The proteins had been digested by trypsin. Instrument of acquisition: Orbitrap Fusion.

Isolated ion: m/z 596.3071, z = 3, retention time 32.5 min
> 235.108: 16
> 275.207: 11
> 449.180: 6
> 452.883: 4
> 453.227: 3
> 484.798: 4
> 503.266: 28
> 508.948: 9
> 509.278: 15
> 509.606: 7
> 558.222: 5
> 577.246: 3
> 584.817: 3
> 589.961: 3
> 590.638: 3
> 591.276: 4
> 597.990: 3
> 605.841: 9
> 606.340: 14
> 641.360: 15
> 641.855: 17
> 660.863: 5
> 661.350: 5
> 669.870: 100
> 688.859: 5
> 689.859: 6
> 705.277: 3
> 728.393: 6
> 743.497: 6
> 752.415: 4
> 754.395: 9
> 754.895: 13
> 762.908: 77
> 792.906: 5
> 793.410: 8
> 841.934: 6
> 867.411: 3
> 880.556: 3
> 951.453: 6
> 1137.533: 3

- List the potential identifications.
  DFWGAQDSHLEIIKK [very strong, 99%]

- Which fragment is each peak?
  m/z 235.108: a2+
m/z 275.207: y2+
m/z 449.180: b3+
m/z 605.841: y10++
m/z 641.360: y11++
m/z 660.863: y12-H2O++
m/z 661.350: y12-NH3++
m/z 669.870: y12++
m/z 743.497: y6+
m/z 754.395: y13-NH3++
m/z 754.895: y13-NH3++ M+1
m/z 762.908: y13++
m/z 880.556: y7+

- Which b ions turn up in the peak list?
  b3.